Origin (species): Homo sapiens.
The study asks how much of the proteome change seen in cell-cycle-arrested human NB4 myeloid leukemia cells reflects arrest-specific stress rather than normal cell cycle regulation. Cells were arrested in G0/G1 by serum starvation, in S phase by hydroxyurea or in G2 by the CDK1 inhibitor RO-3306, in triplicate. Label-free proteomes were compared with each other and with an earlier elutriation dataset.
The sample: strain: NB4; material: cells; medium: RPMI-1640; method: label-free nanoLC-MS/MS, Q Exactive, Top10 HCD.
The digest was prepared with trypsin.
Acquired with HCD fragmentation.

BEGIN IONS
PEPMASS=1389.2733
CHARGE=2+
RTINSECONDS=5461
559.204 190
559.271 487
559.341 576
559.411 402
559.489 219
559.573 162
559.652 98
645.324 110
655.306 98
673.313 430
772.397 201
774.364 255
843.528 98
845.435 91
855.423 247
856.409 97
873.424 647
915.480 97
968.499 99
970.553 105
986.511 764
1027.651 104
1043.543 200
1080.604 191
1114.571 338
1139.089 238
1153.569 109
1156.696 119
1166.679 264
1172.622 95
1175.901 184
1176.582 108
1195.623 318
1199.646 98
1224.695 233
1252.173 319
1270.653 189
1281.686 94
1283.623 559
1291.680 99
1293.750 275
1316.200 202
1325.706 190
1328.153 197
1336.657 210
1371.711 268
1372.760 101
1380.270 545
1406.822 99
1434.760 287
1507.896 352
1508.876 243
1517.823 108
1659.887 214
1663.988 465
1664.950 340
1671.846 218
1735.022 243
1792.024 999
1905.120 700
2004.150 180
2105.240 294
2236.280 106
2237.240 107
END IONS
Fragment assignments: 655.306 (b6-H2O), 673.313 (b6), 774.364 (b7), 843.528 (y8), 845.435 (a8), 855.423 (b8-H2O), 856.409 (b8-NH3), 873.424 (b8), 968.499 (b9-H2O), 986.511 (b9), 1027.651 (y10), 1043.543 (b10), 1114.571 (b11), 1139.089 (b23^2), 1153.569 (b12-H2O), 1156.696 (y11), 1166.679 (y23^2), 1195.623 (b24^2), 1252.173 (b25^2), 1270.653 (b13), 1281.686 (y25^2), 1293.750 (y12), 1316.200 (b26^2), 1371.711 (b14), 1380.270 (precursor-H2O^2), 1406.822 (y13), 1507.896 (y14), 1663.988 (y16), 1735.022 (y17), 1792.024 (y18), 1905.120 (y19), 2004.150 (y20), 2105.240 (y21)
Call: SKDDQVTVIGAGVTLHEALAAAELLKK
Confidence: 0.99
Runners-up: none in contention
Mods: none
Molecular formula: C122H209N33O40
Calculated monoisotopic mass: 2776.5335 Da
Mass error: -0.5 ppm
Matched intensity: 60%
From protein: Transketolase (TKT, P29401)
Protein positions: 498-524
Measured neutral mass: 2776.532 Da
Order not shown by the fragments: S1-K2, Q5-V6, G12-V13, A18-L19, A20-E23